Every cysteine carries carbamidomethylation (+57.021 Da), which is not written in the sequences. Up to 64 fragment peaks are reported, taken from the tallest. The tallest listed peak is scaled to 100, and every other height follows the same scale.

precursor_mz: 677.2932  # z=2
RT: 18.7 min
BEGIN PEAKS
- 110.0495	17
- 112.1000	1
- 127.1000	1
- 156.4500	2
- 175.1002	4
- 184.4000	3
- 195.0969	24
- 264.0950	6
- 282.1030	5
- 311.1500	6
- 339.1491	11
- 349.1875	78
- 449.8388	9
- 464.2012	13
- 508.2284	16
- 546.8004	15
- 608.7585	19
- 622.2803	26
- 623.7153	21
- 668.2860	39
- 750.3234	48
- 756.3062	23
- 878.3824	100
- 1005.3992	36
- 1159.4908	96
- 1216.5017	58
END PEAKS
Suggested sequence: HGSGHQQSADSSR
Probability correct: 99%
Explained intensity: 67%
Neutral mass: 1352.572 Da
Fragment ions: 464.2012 = y4 | 508.2284 = y9 2+ | 608.7585 = y12 2+ | 622.2803 = y6 | 668.2860 = parent-H2O 2+ | 750.3234 = y7 | 878.3824 = y8 | 1005.3992 = b10 | 1159.4908 = y11 | 1216.5017 = y12

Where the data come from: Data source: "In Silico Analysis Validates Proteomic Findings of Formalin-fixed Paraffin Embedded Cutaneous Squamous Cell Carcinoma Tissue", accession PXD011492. The material is from Homo sapiens. Peptides were generated by digestion with trypsin. Mass spectrometer used: LTQ Orbitrap.